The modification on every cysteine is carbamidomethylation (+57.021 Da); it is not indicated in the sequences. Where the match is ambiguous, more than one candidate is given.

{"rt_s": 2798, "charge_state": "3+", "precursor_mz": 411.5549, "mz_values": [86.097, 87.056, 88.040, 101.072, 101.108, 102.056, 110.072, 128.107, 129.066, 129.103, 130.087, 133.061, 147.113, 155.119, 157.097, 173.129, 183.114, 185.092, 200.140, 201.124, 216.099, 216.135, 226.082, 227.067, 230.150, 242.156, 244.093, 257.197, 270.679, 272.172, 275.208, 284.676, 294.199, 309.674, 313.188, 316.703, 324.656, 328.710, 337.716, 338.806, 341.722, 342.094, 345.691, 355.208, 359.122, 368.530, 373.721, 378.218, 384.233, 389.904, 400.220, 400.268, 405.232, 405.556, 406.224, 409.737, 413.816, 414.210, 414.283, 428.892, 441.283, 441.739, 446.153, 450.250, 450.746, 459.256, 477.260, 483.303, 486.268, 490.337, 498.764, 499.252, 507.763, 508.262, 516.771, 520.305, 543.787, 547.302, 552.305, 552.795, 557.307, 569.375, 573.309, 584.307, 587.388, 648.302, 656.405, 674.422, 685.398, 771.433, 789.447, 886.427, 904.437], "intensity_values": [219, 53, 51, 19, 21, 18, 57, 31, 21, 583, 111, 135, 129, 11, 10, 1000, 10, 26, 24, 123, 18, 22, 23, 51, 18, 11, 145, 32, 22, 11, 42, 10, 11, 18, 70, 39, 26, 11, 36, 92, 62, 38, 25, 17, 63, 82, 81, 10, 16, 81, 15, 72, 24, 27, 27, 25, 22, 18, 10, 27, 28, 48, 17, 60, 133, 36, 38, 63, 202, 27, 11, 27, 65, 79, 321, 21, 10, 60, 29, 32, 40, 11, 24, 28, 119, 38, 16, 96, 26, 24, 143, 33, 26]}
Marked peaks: 147.113 is y1 | 275.208 is y2 | 490.337 is y4 | 587.388 is y5 | 294.199 is y5(2+) | 674.422 is y6 | 337.716 is y6(2+) | 789.447 is y7 | 459.256 is y8(2+) | 516.771 is y9(2+) | 573.309 is y10(2+) | 201.124 is b2 | 129.103 is y1-H2O | 130.087 is y1-NH3 | 257.197 is y2-H2O | 569.375 is y5-H2O | 656.405 is y6-H2O | 328.710 is y6-H2O(2+) | 771.433 is y7-H2O | 450.250 is y8-H2O(2+) | 450.746 is y8-NH3(2+) | 507.763 is y9-H2O(2+) | 508.262 is y9-NH3(2+) | 183.114 is b2-H2O | 173.129 is a2 | 405.556 is precursor-H2O(3+) | 157.097 is int(SP-CO) | 185.092 is int(SP) | 216.099 is int(DQ-CO) | 216.135 is int(SK) | 244.093 is int(DQ) | 313.188 is int(PSK) | 359.122 is int(DQD) | 400.220 is int(SPSK) | 441.283 is int(PSKK) | 446.153 is int(DQDS) | 86.097 is Imm-L/I | 88.040 is Imm-D | 101.072 is Imm-Q | 101.108 is Imm-K
Likeliest peptide: SLDQDSPSKKK
Probability: 99%
Formula: C51H89N15O20 | Theoretical neutral mass: 1231.6408 Da | Precursor error: +1.7 ppm | Backbone bonds with an ion: 9 of 10 | From protein: Bridge-like lipid transfer protein family member 1 (BLTP1, Q2LD37) | Location: 3830-3840 | Taxon: Homo sapiens

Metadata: The sample comes from Homo sapiens. The sample: material: glioblastoma cell line cells. MS2 fragmentation method: HCD.